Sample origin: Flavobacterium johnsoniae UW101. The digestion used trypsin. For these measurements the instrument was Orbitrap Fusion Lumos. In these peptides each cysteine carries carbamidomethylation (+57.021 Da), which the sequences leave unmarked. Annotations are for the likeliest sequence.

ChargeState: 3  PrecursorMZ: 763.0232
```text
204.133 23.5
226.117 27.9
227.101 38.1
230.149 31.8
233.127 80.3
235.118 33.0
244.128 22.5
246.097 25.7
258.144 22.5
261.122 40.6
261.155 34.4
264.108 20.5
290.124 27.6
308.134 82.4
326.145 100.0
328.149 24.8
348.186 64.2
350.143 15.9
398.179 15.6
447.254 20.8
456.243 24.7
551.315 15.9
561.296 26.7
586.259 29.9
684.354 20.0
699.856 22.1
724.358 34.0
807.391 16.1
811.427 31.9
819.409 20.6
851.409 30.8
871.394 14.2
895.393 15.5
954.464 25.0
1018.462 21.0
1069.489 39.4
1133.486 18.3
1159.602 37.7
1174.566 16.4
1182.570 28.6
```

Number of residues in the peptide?
19 residues long.

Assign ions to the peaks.
261.16: y2, 348.19: y3, 447.25: y4, 561.30: y5, 724.36: y6, 871.39: y7, 1018.46: y8, 1133.49: y9, 851.41: y14^2+, 326.15: b3, 586.26: b5, 244.13: y2-NH3, 807.39: y7-CH4SO, 954.46: y8-CH4SO, 1069.49: y9-CH4SO, 1182.57: y10-CH4SO, 819.41: y14-CH4SO^2+, 308.13: b3-H2O, 895.39: b8-H2O, 227.10: internal-PE, 230.15: internal-TK, 233.13: internal-PY-CO, 235.12: internal-HP, 261.12: internal-PY, 328.15: internal-PET, 398.18: internal-HPY, 456.24: internal-PETK, 684.35: internal-PETKLD

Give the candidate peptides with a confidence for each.
1) TSHPYPETKLDFM(ox)YNVSNK | firm, 99%

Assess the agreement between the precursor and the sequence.
Theoretical m/z = 763.0282, thus error = -6.5 ppm.